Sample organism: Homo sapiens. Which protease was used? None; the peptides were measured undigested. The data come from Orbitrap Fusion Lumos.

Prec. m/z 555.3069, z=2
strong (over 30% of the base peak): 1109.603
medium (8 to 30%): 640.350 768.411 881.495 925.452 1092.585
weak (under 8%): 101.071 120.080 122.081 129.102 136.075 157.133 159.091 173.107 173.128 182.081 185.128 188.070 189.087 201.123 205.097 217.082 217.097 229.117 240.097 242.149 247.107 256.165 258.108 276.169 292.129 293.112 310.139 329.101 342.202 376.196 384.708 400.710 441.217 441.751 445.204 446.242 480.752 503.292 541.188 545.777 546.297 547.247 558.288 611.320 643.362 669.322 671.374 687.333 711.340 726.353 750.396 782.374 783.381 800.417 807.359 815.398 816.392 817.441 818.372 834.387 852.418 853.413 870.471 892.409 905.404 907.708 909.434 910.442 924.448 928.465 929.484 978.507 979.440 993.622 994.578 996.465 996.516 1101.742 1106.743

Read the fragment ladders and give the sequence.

A precursor at m/z 555.3069 with charge 2+ means a neutral mass of 1108.599 Da.

y series | from C-terminus | start H2O + H+ (19.018):
y? 503.292: +484.274 = residues not identified by this step
y? 640.350: +137.058 = H
y? 768.411: +128.061 = Q
y? 881.495: +113.084 = L/I
y? 994.578: +113.083 = L/I
Difference between MH+ and the last y ion: 115.03 = D

b ladder, read from the N-terminal end, beginning with a proton (1.007):
b2 229.117: +228.110 = a gap consistent with D + L/I, or E + V, or M + P
b3 342.202: +113.085 = L/I
b? 978.507: +636.305 = residues not identified by this step
What is left from the last b ion to MH+ less water: 113.09 = L/I

b 978.507 plus y 503.292 differs from the neutral mass plus two protons by 371.19 = residues not identified by this step

From these steps alone: DLLQH[gap 371.19]L. L stands for leucine or isoleucine, which have the same mass.

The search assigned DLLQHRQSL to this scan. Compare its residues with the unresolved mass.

371.19 Da is RQS, whose residues add up to 371.192.
The whole peptide comes to 1108.599 Da, against 1108.599 measured.

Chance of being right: 99%
Interpreted peaks:
- 101.07: immonium Q
- 201.12: a2
- 229.12: b2
- 342.20: b3
- 376.20: y6-NH3²⁺
- 384.71: y6²⁺
- 446.24: b7²⁺
- 480.75: b8-H2O²⁺
- 503.29: y4
- 546.30: precursor-H2O²⁺
- 640.35: y5
- 750.40: y6-H2O
- 768.41: y6
- 881.50: y7
- 978.51: b8
- 994.58: y8
- 1109.60: precursor
Likely interfering peptide: LSDKNIEQY (2+), giving y1 182.08, y2 310.14, b5 558.29, b6 671.37, b7 800.42, y7 909.43, b8 928.47, y8 996.47